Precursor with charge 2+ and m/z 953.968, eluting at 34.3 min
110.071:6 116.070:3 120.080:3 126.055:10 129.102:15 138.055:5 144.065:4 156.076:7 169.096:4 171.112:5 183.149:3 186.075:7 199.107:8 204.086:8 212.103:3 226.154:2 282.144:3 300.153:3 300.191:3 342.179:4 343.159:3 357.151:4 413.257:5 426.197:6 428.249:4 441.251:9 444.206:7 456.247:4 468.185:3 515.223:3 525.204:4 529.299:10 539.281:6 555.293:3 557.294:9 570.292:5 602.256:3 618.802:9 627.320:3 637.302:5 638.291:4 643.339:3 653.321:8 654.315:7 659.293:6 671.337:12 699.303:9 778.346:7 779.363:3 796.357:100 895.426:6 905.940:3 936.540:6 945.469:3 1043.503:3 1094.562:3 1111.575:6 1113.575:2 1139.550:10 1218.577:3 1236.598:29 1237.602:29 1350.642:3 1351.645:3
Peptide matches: {"TPTSGINPPFVPPSASSGGH": "99%"}
Formula: C84H127N23O28 | Theoretical neutral mass: 1905.9221 Da | From protein: Alpha-endosulfine (LOC103520391, A0A1S3DKE3) | Species: Diaphorina citri | Order not fixed by the main ion series: T1-P2, S4-G5, P9-F10, A15-S16, S17-G19
Fragment annotation: 156.076 = y1, 357.151 = y4, 515.223 = y6, 602.256 = y7, 699.303 = y8, 796.357 = y9, 895.426 = y10, 1139.550 = y12, 1236.598 = y13, 618.802 = y13++, 1350.642 = y14, 199.107 = b2, 300.153 = b3, 444.206 = b5, 557.294 = b6, 671.337 = b7, 1111.575 = b11, 778.346 = y9-H2O, 1218.577 = y13-H2O, 282.144 = b3-H2O, 426.197 = b5-H2O, 539.281 = b6-H2O, 653.321 = b7-H2O, 654.315 = b7-NH3, 171.112 = a2, 529.299 = a6, 643.339 = a7, 212.103 = int NP, 342.179 = int PPF, 343.159 = int PTSG, 441.251 = int PPFV, 456.247 = int PTSGI, 110.071 = immonium H, 120.080 = immonium F, 1237.602 = y13 iso1, 1351.645 = y14 iso1

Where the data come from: Material from Diaphorina citri was analysed. The study develops methods to extract endogenous peptides from the Asian citrus psyllid, the insect vector of the bacteria causing Huanglongbing, and describes its native peptidome with a focus on candidate neuropeptides. Phenol, chloroform/methanol and TCA/acetone extraction methods were compared. Data were acquired on peptides that had not been treated with a protease. Spectra from Orbitrap Fusion Lumos.